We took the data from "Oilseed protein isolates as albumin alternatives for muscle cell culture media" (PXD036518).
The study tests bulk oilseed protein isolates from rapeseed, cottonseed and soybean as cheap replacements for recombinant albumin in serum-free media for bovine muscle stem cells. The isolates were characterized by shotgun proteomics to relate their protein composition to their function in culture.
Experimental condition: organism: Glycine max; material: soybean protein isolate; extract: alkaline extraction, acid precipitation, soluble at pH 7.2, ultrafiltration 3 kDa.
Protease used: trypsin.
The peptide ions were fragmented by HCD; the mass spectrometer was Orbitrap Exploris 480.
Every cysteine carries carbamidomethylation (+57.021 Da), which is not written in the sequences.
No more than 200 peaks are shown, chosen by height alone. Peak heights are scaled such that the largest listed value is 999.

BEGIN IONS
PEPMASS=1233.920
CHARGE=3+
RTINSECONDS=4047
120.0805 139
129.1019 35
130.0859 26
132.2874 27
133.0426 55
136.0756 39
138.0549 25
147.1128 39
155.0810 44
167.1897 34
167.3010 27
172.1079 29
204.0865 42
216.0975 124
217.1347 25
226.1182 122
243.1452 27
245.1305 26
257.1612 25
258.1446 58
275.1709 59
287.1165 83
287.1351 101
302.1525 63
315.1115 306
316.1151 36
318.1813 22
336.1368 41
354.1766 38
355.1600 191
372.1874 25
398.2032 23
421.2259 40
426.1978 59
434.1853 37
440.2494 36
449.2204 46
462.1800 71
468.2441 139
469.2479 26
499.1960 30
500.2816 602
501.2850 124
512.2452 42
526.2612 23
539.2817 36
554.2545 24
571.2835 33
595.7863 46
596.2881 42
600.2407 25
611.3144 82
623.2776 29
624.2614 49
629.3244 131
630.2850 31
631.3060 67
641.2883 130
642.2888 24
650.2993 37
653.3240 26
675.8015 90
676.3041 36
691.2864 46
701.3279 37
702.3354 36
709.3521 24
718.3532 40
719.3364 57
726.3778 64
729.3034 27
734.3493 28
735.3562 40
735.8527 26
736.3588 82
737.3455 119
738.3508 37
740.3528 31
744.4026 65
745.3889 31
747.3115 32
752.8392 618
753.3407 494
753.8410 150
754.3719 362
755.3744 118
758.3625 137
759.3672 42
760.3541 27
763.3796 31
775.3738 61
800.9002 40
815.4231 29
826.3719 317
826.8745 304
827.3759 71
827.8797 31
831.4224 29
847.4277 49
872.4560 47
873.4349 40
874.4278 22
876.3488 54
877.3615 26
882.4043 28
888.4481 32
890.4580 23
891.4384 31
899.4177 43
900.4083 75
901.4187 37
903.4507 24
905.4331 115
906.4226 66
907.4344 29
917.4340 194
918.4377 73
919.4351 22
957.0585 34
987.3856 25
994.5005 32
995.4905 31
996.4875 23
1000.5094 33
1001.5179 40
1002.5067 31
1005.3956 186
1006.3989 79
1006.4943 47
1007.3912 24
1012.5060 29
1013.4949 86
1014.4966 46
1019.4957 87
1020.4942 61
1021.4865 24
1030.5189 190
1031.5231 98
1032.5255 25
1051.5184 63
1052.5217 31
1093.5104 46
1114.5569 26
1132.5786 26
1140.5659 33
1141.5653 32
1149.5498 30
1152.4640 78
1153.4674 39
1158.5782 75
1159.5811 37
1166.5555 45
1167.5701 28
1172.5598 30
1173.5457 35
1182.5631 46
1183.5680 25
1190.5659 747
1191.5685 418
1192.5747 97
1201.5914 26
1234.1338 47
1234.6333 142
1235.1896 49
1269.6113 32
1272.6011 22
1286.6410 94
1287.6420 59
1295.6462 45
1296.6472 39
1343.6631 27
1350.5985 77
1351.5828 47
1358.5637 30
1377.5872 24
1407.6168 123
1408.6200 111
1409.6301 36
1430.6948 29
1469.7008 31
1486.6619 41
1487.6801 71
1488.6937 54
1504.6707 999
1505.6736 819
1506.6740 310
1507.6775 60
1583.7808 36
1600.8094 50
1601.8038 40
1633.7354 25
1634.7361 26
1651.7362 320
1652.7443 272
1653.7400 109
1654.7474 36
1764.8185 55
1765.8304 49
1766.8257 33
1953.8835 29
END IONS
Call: TNAPQEIYIQQGSGIFGMIFPGCPSTFEEPQQK
Probability: 99%
Formula: C165H247N41O52S2
Explained intensity: 77%
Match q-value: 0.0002
Taxon: Glycine max
Termini: one end was not made by the enzyme
Stretches of unproven order: T1-N2, P4-Q5, G14-M18, S25-T26, P30-Q31
Ions assigned: 120.0805 (imm. F), 129.1019 (y1-H2O), 130.0859 (y1-NH3), 133.0426 (imm. C(cam)), 136.0756 (imm. Y), 147.1128 (y1), 155.0810 (int PG), 216.0975 (b2), 217.1347 (int MI-CO), 226.1182 (int PQ), 245.1305 (int MI), 257.1612 (y2-H2O), 258.1446 (y2-NH3), 275.1709 (y2), 287.1351 (b3), 302.1525 (int GMI), 315.1115 (int PGC), 316.1151 (int PGC iso1), 318.1813 (int GIF), 336.1368 (int FGM), 354.1766 (int PQQ), 355.1600 (int PQE), 426.1978 (int APQE), 449.2204 (int IFGM), 462.1800 (int FPGC), 468.2441 (int PQEI), 469.2479 (int PQEI iso1), 499.1960 (int PGCPS), 500.2816 (y4), 501.2850 (y4 iso1), 512.2452 (b5), 595.7863 (y10^2+), 596.2881 (y10^2+ iso1), 600.2407 (int PGCPST), 611.3144 (y5-H2O), 623.2776 (b6-H2O), 624.2614 (b6-NH3), 629.3244 (y5), 631.3060 (int PQEIY), 641.2883 (b6), 642.2888 (b6 iso1), 675.8015 (y11^2+), 676.3041 (y11^2+ iso1), 726.3778 (a7), 736.3588 (b7-H2O), 737.3455 (b7-NH3), 738.3508 (b7-NH3 iso1), 740.3528 (y6-H2O), 752.8392 (y13^2+), 753.3407 (y13^2+ iso1), 753.8410 (y13^2+ iso2), 754.3719 (b7), 755.3744 (b7 iso1), 758.3625 (y6), 759.3672 (y6 iso1), 826.3719 (y14^2+), 826.8745 (y14^2+ iso1), 827.3759 (y14^2+ iso2), 827.8797 (y14^2+ iso3), 899.4177 (b8-H2O), 900.4083 (b8-NH3), 901.4187 (b8-NH3 iso1), 905.4331 (y7), 917.4340 (b8), 918.4377 (b8 iso1), 919.4351 (b8 iso2), 1012.5060 (b9-H2O), 1013.4949 (b9-NH3), 1014.4966 (b9-NH3 iso1), 1030.5189 (b9), 1031.5231 (b9 iso1), 1032.5255 (b9 iso2), 1093.5104 (y9), 1140.5659 (b10-H2O), 1141.5653 (b10-H2O iso1), 1158.5782 (b10), 1159.5811 (b10 iso1), 1172.5598 (y10-H2O), 1173.5457 (y10-NH3), 1190.5659 (y10), 1191.5685 (y10 iso1), 1192.5747 (y10 iso2), 1269.6113 (b11-NH3), 1286.6410 (b11), 1287.6420 (b11 iso1), 1343.6631 (b12), 1350.5985 (y11), 1407.6168 (y12), 1408.6200 (y12 iso1), 1409.6301 (y12 iso2), 1430.6948 (b13), 1469.7008 (b14-H2O), 1486.6619 (y13-H2O), 1504.6707 (y13), 1505.6736 (y13 iso1), 1506.6740 (y13 iso2), 1507.6775 (y13 iso3), 1583.7808 (b15-NH3), 1633.7354 (y14-H2O), 1634.7361 (y14-H2O iso1), 1651.7362 (y14), 1652.7443 (y14 iso1), 1653.7400 (y14 iso2), 1654.7474 (y14 iso3), 1764.8185 (y15), 1765.8304 (y15 iso1), 1766.8257 (y15 iso2)